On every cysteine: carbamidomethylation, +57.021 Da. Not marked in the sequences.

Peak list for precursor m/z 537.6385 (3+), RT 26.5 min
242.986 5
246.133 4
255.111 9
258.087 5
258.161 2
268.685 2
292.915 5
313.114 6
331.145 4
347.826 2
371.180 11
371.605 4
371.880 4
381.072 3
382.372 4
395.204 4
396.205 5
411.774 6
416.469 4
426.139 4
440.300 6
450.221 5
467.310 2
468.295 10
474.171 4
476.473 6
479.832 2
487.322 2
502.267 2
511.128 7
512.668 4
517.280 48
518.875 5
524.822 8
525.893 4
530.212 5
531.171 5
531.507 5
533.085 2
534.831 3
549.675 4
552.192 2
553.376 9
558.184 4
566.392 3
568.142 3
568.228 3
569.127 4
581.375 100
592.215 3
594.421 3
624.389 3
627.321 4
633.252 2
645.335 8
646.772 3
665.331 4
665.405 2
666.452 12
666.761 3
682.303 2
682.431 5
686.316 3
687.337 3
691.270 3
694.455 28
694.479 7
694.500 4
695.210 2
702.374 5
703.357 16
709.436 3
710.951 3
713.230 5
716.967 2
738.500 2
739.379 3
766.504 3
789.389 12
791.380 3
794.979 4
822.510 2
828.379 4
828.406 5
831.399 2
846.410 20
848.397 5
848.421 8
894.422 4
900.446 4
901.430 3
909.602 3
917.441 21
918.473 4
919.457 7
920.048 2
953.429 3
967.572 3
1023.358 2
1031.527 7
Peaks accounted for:
- 517.28: y4
- 645.34: y5 +Q
- 789.39: y7 +SG
- 395.20: y7(2+)
- 846.41: y8 +G
- 917.44: y9 +A
- 258.16: b2 +TR
- 468.30: b4 +PI
- 581.38: b5 +L
- 694.46: b6 +I
- 822.51: b8 +AG
- 828.41: y8-18
- 450.22: y9-18(2+)
- 553.38: a5
- 258.09: int(PC)
Rank 1: TRPILIAGSGQPCIK, probability 99%
Modified residues: only the fixed ones; Elemental formula: C70H123N21O20S; Calculated monoisotopic mass: 1609.8974 Da; Precursor mass error: -2.3 ppm; Explained intensity: 44%; Backbone bonds with an ion: 8 of 14; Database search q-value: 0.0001; Observed mass: 1609.894 Da

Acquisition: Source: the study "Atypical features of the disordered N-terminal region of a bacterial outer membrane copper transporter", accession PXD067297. The sample was obtained from Caulobacter vibrioides NA1000. Sample details: strain: NA1000; medium: PYE. For digestion, trypsin was used. Measured on timsTOF Pro.